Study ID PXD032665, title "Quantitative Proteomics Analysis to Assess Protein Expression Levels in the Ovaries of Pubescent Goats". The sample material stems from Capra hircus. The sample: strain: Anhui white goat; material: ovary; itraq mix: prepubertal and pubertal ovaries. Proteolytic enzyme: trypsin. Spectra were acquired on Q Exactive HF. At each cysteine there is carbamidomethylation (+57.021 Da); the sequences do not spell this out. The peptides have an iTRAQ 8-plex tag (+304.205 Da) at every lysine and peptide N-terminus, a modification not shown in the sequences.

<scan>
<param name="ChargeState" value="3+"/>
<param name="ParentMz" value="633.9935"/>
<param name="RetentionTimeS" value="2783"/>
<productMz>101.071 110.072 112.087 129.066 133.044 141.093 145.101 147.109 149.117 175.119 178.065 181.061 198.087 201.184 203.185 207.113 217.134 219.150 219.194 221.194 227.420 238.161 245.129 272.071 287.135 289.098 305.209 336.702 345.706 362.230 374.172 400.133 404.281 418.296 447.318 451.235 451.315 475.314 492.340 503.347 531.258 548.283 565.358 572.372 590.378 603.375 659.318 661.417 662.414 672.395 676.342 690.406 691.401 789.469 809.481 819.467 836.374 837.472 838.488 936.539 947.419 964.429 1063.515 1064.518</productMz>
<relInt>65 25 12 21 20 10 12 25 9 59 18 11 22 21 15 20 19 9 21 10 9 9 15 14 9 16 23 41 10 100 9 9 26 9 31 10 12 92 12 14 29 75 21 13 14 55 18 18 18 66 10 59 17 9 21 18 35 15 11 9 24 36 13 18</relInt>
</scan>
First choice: GLQSFVQCQPFER 99%
Formula: C77[13C]7H130N23[15N]O24S | Precursor mass error: -1.5 ppm | Backbone bonds with an ion: 11 of 12 | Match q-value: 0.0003 | Source protein: HECT-type E3 ubiquitin transferase (HUWE1, A0A452FFI7) | Protein positions: 607-619 | Protein's organism: Capra hircus | Measured neutral mass: 1898.959 Da | Order taken from the database: F11-E12
Fragment annotation: imm(Q) = 101.071 | imm(R-NH3) = 112.087 | imm(C(cam)) = 133.044 | y1 = 175.119 | int(PF-CO) = 217.134 | int(PF) = 245.129 | y2-NH3 = 287.135 | int(QC) = 289.098 | b1 = 362.230 | int(PFE) = 374.172 | a2 = 447.318 | y3 = 451.235 | b2 = 475.314 | y4-NH3 = 531.258 | y4 = 548.283 | b3 = 603.375 | y5-NH3 = 659.318 | a4 = 662.414 | b4-H2O = 672.395 | y5 = 676.342 | b4 = 690.406 | a5 = 809.481 | b5-H2O = 819.467 | y6 = 836.374 | b5 = 837.472 | b6 = 936.539 | y7-NH3 = 947.419 | y7 = 964.429 | y8 = 1063.515